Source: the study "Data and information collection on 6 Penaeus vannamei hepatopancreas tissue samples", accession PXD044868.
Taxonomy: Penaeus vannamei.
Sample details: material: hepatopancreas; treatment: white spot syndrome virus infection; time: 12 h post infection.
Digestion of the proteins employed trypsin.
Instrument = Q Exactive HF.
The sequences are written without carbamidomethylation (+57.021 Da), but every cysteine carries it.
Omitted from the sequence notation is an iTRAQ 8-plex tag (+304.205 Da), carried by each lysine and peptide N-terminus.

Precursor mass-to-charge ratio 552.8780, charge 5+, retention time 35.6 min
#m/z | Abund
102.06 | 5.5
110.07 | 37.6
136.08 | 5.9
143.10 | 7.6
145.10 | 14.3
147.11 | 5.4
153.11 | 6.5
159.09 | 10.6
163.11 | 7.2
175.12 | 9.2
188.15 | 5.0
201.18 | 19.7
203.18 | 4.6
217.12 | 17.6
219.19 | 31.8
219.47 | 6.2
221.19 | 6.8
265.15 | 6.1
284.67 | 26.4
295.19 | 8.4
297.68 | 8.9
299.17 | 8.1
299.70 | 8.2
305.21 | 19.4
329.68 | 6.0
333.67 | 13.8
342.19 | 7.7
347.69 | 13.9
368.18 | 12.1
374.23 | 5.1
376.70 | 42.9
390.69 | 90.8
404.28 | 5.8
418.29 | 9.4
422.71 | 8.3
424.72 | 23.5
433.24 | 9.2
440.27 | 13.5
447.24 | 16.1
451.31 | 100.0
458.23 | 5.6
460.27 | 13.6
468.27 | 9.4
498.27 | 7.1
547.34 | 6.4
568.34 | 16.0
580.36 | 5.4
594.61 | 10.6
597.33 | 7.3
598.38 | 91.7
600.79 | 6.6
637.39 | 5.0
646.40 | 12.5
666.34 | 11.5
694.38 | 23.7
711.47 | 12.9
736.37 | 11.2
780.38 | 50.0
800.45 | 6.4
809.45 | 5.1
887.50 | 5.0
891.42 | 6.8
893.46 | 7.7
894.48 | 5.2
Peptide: SHEEGLENVHTEDVSVPHWVR 0.90
PTMs: only the fixed ones
Molecular formula: C113[13C]7H182N35[15N]O39
Monoisotopic mass: 2759.3570 Da
Mass error: -1.2 ppm
Intensity explained: 17%
Cleavages seen: 9 of 20
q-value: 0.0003
Protein's organism: Penaeus vannamei
Measured neutral mass: 2759.354 Da
Labelled peaks: 102.06 (immonium E), 110.07 (immonium H), 159.09 (immonium W), 175.12 (y1), 265.15 (b2 2+), 299.17 (y4 2+), 329.68 (b3 2+), 347.69 (y5 2+), 422.71 (b5 2+), 460.27 (y3), 594.61 (b13 3+), 597.33 (y4), 600.79 (b8 2+), 694.38 (y5), 891.42 (b13 2+)